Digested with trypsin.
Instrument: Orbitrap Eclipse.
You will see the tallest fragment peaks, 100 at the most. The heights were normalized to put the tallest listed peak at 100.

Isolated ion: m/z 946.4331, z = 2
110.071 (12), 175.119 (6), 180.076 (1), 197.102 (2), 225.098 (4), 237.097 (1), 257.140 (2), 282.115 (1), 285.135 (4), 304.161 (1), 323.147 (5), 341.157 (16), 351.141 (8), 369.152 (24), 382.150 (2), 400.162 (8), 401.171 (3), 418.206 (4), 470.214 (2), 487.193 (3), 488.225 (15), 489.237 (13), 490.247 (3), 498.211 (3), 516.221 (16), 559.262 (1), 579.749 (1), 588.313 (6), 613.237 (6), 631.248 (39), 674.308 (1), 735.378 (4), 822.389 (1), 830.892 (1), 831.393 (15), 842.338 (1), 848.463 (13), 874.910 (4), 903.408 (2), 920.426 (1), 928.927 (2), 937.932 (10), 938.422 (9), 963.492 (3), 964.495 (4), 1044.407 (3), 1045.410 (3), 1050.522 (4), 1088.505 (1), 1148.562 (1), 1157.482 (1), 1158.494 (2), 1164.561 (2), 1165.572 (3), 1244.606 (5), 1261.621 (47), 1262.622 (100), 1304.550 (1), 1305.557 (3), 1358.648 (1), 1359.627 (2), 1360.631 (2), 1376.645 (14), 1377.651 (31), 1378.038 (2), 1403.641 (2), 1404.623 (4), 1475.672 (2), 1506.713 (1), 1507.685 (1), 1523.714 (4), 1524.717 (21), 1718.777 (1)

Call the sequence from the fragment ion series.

For precursor m/z 946.4331 and charge 2+: neutral mass 1890.852 Da.

y ladder (C-terminus first), start = water + proton (19.018):
y1 175.119: +156.101 = R
y2 304.161: +129.042 = E
y3 418.206: +114.045 = N
y4 489.237: +71.031 = A
y5 588.313: +99.076 = V
y6 735.378: +147.065 = F
y7 848.463: +113.085 = L/I
y8 963.492: +115.029 = D
y9 1050.522: +87.030 = S
y10 1164.561: +114.039 = N
y11 1261.621: +97.060 = P
y12 1376.645: +115.024 = D
y13 1523.714: +147.069 = F
MH+ - last y ion: 368.14 = a gap, not read here

b ions in order from the N-terminus, measured from a proton (1.007):
b ion 369.152: +368.145 = a gap, not read here
b ion 516.221: +147.069 = F
b ion 631.248: +115.027 = D
b ion 842.338: +211.090 = a mass that would fit N + P
b ion 1044.407: +202.069 = a mass that would fit A + M, or D + S
b ion 1157.482: +113.075 = L/I
b ion 1304.550: +147.068 = F

Putting the steps together: <gap 368.145>FDPNSDLFVANER. This is not a full sequence. L = Leu or Ile.

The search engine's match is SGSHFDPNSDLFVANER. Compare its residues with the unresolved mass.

Gap 368.145 -> SGSH (368.144)
Calculated mass 1890.850 Da; observed 1890.852 Da.

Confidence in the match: 99%
Assignments: 110.071 -> imm H, 175.119 -> y1, 197.102 -> internal SH-CO, 225.098 -> internal SH, 257.140 -> internal HF-CO, 285.135 -> internal HF, 304.161 -> y2, 341.157 -> a4, 351.141 -> b4-H2O, 369.152 -> b4, 400.162 -> internal HFD, 418.206 -> y3, 487.193 -> internal SHFD, 488.225 -> a5, 489.237 -> y4, 498.211 -> b5-H2O, 516.221 -> b5, 588.313 -> y5, 613.237 -> b6-H2O, 631.248 -> b6, 735.378 -> y6, 822.389 -> y14-NH3(2+), 830.892 -> y14(2+), 842.338 -> b8, 848.463 -> y7, 937.932 -> prec-NH3(2+), 963.492 -> y8, 1044.407 -> b10, 1050.522 -> y9, 1157.482 -> b11, 1164.561 -> y10, 1165.572 -> y10 M+1, 1244.606 -> y11-NH3, 1261.621 -> y11, 1304.550 -> b12, 1358.648 -> y12-H2O, 1359.627 -> y12-NH3, 1360.631 -> y12-NH3 M+1, 1376.645 -> y12, 1403.641 -> b13, 1523.714 -> y13